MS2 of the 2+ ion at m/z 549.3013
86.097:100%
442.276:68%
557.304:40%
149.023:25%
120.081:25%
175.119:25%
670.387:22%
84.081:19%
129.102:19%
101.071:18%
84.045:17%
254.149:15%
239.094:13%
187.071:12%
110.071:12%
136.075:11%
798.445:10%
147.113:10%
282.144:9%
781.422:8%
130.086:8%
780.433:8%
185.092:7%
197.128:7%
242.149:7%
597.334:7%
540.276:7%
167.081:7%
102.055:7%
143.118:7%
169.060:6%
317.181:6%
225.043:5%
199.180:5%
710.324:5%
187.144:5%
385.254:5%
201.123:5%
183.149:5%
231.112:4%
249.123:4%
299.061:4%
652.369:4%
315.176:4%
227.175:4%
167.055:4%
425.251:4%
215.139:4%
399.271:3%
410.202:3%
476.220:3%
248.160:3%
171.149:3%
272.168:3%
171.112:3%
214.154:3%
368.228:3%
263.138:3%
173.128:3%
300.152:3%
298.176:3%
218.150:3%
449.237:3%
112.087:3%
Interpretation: EGIQIN[+0.9840]GPLR (confidence 99%)
Modifications: deamidation on N6; Elemental formula: C47H80N14O16; Calculated monoisotopic mass: 1096.5877 Da; Intensity explained: 57%; Bonds covered: 7 of 9; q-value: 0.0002; From protein: Proteasome subunit beta (G4LYE6); Location: 223-232; Species: Schistosoma mansoni; Measured neutral mass: 1096.588 Da; Order not fixed by the main ion series: E1-G2, P8-L9
Matched peaks:
86.097:100% imm L/I
442.276:68% y4
557.304:40% y5
149.023:25% n/a
120.081:25% n/a
175.119:25% y1
670.387:22% y6
84.081:19% n/a
129.102:19% n/a
101.071:18% imm Q
84.045:17% imm E-H2O
254.149:15% n/a
239.094:13% n/a
187.071:12% b2
110.071:12% n/a
136.075:11% n/a
798.445:10% y7
147.113:10% n/a
282.144:9% b3-H2O
781.422:8% y7-NH3
130.086:8% n/a
780.433:8% n/a
185.092:7% n/a
197.128:7% n/a
242.149:7% int. IQ
597.334:7% n/a
540.276:7% y5-NH3
167.081:7% n/a
102.055:7% a1
143.118:7% int. GI-CO
169.060:6% b2-H2O
317.181:6% n/a
225.043:5% n/a
199.180:5% n/a
710.324:5% n/a
187.144:5% n/a
385.254:5% y3
201.123:5% n/a
183.149:5% n/a
231.112:4% n/a
249.123:4% n/a
299.061:4% n/a
652.369:4% n/a
315.176:4% n/a
227.175:4% n/a
167.055:4% n/a
425.251:4% y4-NH3
215.139:4% n/a
399.271:3% n/a
410.202:3% b4-H2O
476.220:3% n/a
248.160:3% n/a
171.149:3% n/a
272.168:3% n/a
171.112:3% int. GI
214.154:3% int. IQ-CO
368.228:3% y3-NH3
263.138:3% n/a
173.128:3% n/a
300.152:3% b3
298.176:3% n/a
218.150:3% n/a
449.237:3% n/a
112.087:3% imm R-NH3

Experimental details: The biological source of the sample is Schistosoma mansoni. The sample: material: male posterior third (back end); time: adult, 45 days after mouse infection; sex: male. Protein digestion was performed with trypsin.